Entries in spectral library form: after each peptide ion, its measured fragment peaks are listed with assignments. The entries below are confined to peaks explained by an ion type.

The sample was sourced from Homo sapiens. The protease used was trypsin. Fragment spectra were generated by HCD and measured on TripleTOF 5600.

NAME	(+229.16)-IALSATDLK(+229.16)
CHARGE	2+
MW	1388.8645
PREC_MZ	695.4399
m/e|intensity|assignment
230.170|100|intact tag
376.277|27|y1+
414.293|23|b2+
343.256|21|b1+
489.362|20|y2+
315.260|16|a1+
901.526|10|b7+
614.411|9|b4+
527.378|7|b3+
863.508|7|y6+
1047.629|6|y8+
976.592|5|y7+
604.394|4|y3+
776.474|4|y5+
705.441|4|y4+
386.298|3|a2+
685.445|3|b5+
END
P(correct): 0.99

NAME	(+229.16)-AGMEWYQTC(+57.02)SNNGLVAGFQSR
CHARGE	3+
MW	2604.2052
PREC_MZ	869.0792
m/e|intensity|assignment
618.312|100|b4+
230.170|62|intact tag
804.390|56|b5+
136.076|56|Y immonium
776.396|34|a5+
665.336|30|y6+
489.270|29|b3+
590.317|27|a4+
967.451|27|b6+
159.091|23|W immonium
764.404|22|y7+
594.299|19|y5+
120.081|19|F immonium
175.119|18|y1+
358.229|15|b2+
939.458|15|a6+
934.506|14|y9+
461.274|14|a3+
1095.509|13|b7+
301.207|11|b1+
158.093|9|y1-NH3+
390.211|8|y3+
133.043|8|C(cam) immonium
262.151|7|y2+
276.135|7|internal FQ
177.102|5|internal GF-CO
1048.559|5|y10+
245.125|5|y2-NH3+
1067.520|5|a7+
262.087|5|internal TC(+57.02)
273.213|4|a1+
648.315|4|y6-NH3+
877.485|4|y8+
1232.596|4|y12-NH3+
1249.633|4|y12+
205.097|4|internal GF
1031.527|4|y10-NH3+
1162.588|4|y11+
229.093|4|internal NN
END
P(correct): 0.99

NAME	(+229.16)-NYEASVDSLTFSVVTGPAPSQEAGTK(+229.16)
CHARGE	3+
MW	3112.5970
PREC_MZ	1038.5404
m/e|intensity|assignment
1008.484|100|b7+
794.390|92|b5+
230.170|75|intact tag
707.358|68|b4+
1095.517|65|b8+
636.320|64|b3+
605.383|59|y4+
1046.569|57|y8+
1077.506|53|b8-H2O+
534.347|51|y3+
776.380|50|b5-H2O+
893.458|39|b6+
376.277|36|y1+
120.081|33|F immonium
734.425|29|y5+
1214.658|25|y10+
507.278|22|b2+
344.214|22|b1+
1291.637|20|b10-H2O+
1208.598|20|b9+
1271.676|18|y11+
875.446|18|b6-H2O+
477.325|16|y2+
949.516|16|y7+
302.135|14|internal SVD
1190.585|13|b9-H2O+
313.151|12|internal PSQ
295.141|11|internal PSQ-H2O
442.194|11|internal PSQE
865.464|10|a6+
608.329|10|a3+
1028.558|10|y8-H2O+
479.283|10|a2+
173.129|10|internal SL-CO
845.459|10|y6-NH3+
159.113|9|internal SV-CO
201.124|9|internal SL
1067.523|9|a8+
169.097|9|internal PA
862.483|9|y6+
1117.605|8|y9+
187.107|8|internal SV
284.124|8|internal SVD-H2O
141.102|7|internal PA-CO
155.082|7|internal GP
256.130|7|internal TGP
215.139|7|internal LT
766.399|7|a5+
215.103|7|internal VD
716.415|7|y5-H2O+
END
P(correct): 0.99

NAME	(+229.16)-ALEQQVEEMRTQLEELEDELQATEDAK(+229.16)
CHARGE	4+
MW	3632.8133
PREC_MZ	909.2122
m/e|intensity|assignment
230.170|100|intact tag
376.276|52|y1+
447.313|31|y2+
1022.519|24|b15++
562.339|20|y3+
1201.088|18|b18++
799.453|17|b5+
792.439|13|y5+
957.993|12|b14++
836.936|12|b12++
691.387|11|y4+
671.386|11|b4+
863.465|11|y6+
543.338|10|b3+
301.208|8|b1+
273.212|8|a1+
893.488|8|b13++
1265.615|8|b19++
845.452|7|y6-H2O+
1104.600|7|y8+
949.496|6|b14-NH3++
1192.596|5|b18-NH3++
END
P(correct): 0.99